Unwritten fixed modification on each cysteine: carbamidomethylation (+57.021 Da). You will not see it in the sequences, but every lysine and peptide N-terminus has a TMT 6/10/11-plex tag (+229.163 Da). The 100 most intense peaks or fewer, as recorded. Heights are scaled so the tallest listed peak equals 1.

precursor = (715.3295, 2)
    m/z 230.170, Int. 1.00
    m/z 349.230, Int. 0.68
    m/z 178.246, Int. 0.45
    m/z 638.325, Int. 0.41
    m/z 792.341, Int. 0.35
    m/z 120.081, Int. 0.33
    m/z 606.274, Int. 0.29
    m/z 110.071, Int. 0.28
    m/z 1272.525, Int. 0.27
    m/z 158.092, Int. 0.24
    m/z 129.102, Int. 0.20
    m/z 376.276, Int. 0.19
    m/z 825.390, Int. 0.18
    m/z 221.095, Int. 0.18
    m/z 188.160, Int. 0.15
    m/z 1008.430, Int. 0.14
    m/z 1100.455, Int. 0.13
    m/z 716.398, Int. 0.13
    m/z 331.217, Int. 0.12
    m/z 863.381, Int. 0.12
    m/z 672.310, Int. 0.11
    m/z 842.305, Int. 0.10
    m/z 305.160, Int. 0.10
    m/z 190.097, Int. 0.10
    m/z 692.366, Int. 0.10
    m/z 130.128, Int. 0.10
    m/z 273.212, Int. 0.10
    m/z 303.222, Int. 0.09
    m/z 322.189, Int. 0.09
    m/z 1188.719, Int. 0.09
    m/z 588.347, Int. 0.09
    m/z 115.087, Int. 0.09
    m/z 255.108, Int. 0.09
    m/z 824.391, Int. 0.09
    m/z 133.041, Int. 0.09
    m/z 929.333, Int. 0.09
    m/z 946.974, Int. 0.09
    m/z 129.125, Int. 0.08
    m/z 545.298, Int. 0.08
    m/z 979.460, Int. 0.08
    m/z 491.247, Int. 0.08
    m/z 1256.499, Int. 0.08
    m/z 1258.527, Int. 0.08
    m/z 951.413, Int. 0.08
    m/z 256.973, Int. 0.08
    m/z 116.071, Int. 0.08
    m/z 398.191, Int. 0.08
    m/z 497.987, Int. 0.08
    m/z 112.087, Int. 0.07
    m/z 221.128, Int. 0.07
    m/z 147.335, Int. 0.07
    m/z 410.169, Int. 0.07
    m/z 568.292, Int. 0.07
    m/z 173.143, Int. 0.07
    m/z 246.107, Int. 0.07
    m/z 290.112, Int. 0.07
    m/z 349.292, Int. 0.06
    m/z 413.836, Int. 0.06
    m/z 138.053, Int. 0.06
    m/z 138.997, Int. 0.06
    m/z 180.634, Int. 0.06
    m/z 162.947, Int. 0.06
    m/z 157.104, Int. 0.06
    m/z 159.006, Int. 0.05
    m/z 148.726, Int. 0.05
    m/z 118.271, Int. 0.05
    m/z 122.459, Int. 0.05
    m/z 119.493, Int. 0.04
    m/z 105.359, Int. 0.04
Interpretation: TCDADASGTFR
Confidence: 0.98
Chemical formula: C55[13C]4H93N16[15N]O22S | Calculated monoisotopic mass: 1428.6506 Da | Mass error: -4.3 ppm | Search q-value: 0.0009 | Taxon: Homo sapiens | Measured neutral mass: 1428.644 Da | Order not shown by the fragments: A4-D5, S7-T9, F10-R11
Fragment assignments: 230.17 cleaved tag, 638.33 y6, 792.34 b5, 120.08 immonium F, 606.27 b3, 158.09 y1-NH3, 331.22 b1, 863.38 b6, 305.16 y2-NH3, 130.13 reporter ion, 303.22 a1, 322.19 y2, 824.39 y8, 129.13 reporter ion, 491.25 b2, 112.09 immonium R-NH3, 246.11 internal-SGT

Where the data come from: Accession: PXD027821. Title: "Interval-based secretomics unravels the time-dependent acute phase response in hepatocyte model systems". The sample is from Homo sapiens. The sample: material: secretome (cell culture supernatant). Enzyme used for proteolysis: trypsin. Measurements were performed with Q Exactive as the instrument.